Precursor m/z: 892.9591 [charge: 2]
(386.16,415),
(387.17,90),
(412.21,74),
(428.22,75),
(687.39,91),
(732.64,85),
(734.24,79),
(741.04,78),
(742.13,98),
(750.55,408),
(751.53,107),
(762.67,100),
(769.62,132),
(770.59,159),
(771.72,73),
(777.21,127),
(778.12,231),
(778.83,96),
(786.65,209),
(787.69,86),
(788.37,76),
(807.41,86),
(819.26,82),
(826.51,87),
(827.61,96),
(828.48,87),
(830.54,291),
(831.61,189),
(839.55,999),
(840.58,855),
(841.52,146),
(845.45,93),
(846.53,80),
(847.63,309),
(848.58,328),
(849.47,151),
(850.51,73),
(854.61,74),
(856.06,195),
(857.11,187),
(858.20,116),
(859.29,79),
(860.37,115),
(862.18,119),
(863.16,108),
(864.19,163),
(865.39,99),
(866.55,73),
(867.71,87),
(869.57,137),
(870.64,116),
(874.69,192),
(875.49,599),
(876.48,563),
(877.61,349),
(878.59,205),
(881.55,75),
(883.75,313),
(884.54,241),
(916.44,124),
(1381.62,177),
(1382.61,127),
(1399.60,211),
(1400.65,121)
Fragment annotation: 386.16 = y3, 387.17 = y3 13C, 687.39 = y6, 750.55 = y15++, 845.45 = y8, 848.58 = y17-H2O++, 869.57 = b9, 883.75 = precursor-H2O++, 916.44 = y9, 1381.62 = b15-H2O, 1399.60 = b15, 1400.65 = b15 13C
ID: ATLPDSANVASASTIPNR (0.90)
Modifications: none | Chemical formula: C74H125N23O28 | Calculated monoisotopic mass: 1783.9064 Da | Precursor mass error: -1.6 ppm | Intensity explained: 21% | Observed mass: 1783.904 Da | Order taken from the database: A1-L3, P4-V9, S11-A12, S13-I15, P16-R18

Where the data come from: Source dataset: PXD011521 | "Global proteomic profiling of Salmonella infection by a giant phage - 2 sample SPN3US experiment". Digestion was done with trypsin. MS/MS acquired on LTQ Orbitrap Velos. Fragment m/z values are accurate only to about 0.5.